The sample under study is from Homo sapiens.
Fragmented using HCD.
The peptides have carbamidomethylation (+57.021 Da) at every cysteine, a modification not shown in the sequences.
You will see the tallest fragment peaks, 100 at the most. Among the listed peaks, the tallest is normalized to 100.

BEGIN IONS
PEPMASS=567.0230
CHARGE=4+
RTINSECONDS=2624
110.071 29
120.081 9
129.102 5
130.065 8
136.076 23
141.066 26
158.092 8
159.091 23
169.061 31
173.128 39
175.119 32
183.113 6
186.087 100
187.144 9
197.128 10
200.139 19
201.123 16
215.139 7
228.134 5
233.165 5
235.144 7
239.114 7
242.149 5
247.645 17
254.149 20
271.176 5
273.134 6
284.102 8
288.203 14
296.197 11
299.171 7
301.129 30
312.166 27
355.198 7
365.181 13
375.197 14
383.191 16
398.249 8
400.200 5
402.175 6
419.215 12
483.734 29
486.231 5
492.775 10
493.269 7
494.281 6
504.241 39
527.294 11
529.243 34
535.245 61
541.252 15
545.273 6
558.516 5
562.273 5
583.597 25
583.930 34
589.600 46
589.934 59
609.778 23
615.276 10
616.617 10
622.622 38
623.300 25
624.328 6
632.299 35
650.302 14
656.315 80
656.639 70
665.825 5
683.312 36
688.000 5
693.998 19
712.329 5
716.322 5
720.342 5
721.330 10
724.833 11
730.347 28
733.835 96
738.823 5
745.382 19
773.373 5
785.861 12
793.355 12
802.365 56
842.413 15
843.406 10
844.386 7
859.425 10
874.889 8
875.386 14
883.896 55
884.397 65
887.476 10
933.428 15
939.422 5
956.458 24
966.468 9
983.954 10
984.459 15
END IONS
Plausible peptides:
- ANITVYHTFHDEVDEYRR: almost certain, 99%
Elemental formula: C100H145N29O32
Monoisotopic mass: 2264.0610 Da
Intensity explained: 61%
Bond coverage: 14 of 17
Taxon: Homo sapiens
Observed mass: 2264.063 Da
Explained peaks: 110.071 immonium H; 120.081 immonium F; 136.076 immonium Y; 158.092 a2; 169.061 b2-NH3; 173.128 internal-TV-CO; 175.119 y1; 183.113 internal-TV-H2O; 186.087 b2; 187.144 internal-IT-CO; 197.128 internal-IT-H2O; 200.139 internal-NI-CO; 201.123 internal-TV; 215.139 internal-IT; 228.134 internal-NI; 239.114 internal-HT; 247.645 y3 2+; 271.176 a3; 273.134 internal-YH-CO; 299.171 b3; 301.129 internal-YH; 312.166 y4 2+; 383.191 b4-NH3; 400.200 internal-VYH; 402.175 internal-YHT; 419.215 y6 2+; 483.734 y7 2+; 494.281 y3; 535.245 y12 3+; 541.252 y8 2+; 589.600 y13 3+; 589.934 y13 3+ isotope; 609.778 y9 2+; 622.622 y14 3+; 650.302 b11 2+; 683.312 y10 2+; 693.998 y16 3+; 720.342 y5-H2O; 721.330 y5-NH3; 724.833 y11-H2O 2+; 733.835 y11 2+; 793.355 y12-H2O 2+; 802.365 y12 2+; 874.889 y13-H2O 2+; 875.386 y13-NH3 2+; 883.896 y13 2+; 884.397 y13 2+ isotope; 933.428 y14 2+; 966.468 y7; 983.954 y15 2+; 984.459 y15 2+ isotope